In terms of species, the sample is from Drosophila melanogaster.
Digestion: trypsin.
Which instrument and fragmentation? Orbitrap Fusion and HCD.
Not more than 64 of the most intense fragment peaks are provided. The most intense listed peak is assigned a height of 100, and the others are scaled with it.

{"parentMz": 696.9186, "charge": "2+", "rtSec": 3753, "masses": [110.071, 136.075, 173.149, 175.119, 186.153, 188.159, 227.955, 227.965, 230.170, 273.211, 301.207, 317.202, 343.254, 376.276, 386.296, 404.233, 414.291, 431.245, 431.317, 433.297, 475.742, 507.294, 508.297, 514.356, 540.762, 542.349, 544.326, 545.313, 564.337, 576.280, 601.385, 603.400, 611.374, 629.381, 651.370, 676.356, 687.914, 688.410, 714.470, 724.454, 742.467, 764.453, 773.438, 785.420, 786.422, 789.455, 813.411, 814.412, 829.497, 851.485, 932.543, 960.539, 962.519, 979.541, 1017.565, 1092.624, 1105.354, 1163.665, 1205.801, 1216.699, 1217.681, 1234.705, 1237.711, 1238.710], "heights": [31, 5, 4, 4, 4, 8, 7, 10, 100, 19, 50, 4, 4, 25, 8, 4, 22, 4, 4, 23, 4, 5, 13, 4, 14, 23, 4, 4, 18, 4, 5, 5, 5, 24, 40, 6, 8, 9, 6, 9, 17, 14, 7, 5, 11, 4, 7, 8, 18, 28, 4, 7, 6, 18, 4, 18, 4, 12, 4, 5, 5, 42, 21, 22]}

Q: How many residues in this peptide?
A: It has 9 residues.

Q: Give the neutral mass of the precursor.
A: (m/z − 1.00728) × 2 = 1391.823 Da.

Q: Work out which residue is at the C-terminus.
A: It is lysine (K).

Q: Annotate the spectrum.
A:
  376.276 y1
  433.297 y2
  564.337 y3
  651.370 y4
  764.453 y5
  851.485 y6
  979.541 y7
  1092.624 y8
  301.207 b1
  414.291 b2
  542.349 b3
  629.381 b4
  742.467 b5
  829.497 b6
  960.539 b7
  1017.565 b8
  962.519 y7-NH3
  611.374 b4-H2O
  724.454 b5-H2O
  273.211 a1
  386.296 a2
  514.356 a3
  601.385 a4
  714.470 a5
  932.543 a7
  687.914 prec-H2O++
  688.410 prec-NH3++
  230.170 tag ion

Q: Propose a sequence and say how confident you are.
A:
1) [+229.1629]-ALQSLSMGK[+229.1629] (0.99)

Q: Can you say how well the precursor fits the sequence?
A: Using the theoretical m/z of 696.9179, one obtains an error of +1.0 ppm.